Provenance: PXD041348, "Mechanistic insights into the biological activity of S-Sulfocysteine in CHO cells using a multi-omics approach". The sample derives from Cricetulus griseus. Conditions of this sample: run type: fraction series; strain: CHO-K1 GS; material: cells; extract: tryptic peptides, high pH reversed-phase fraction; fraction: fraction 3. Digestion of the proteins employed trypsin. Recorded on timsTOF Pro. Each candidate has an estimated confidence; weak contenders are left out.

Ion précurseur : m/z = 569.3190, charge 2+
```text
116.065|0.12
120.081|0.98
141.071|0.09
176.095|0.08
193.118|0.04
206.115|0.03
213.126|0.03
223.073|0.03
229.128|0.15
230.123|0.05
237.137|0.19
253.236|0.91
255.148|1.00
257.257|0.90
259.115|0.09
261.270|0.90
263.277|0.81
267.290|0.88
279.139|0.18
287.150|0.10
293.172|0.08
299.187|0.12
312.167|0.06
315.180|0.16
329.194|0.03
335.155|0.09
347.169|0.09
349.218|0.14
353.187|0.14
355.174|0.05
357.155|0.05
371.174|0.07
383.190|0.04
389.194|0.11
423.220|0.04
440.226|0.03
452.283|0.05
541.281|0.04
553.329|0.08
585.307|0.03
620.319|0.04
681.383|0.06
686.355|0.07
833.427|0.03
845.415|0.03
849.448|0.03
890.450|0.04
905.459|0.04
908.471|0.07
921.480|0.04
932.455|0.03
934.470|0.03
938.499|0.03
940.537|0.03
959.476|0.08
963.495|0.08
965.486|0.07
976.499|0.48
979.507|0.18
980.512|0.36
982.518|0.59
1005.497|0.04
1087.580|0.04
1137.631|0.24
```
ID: [TMTpro]-FTQQGPR (0.95)
PTMs: a TMTpro tag on the N-terminus; Monoisotopic mass: 1136.6263 Da; Bond coverage: 4 of 6; Neutral mass: 1136.623 Da; Order not fixed by the main ion series: G5-R7
Ions assigned: 120.081 imm(F); 229.128 y4++; 255.148 y2-NH3; 312.167 y3-NH3; 329.194 y3; 440.226 y4-NH3; 452.283 b1; 553.329 b2; 585.307 y5; 681.383 b3; 686.355 y6; 849.448 b5-NH3; 1137.631 precursor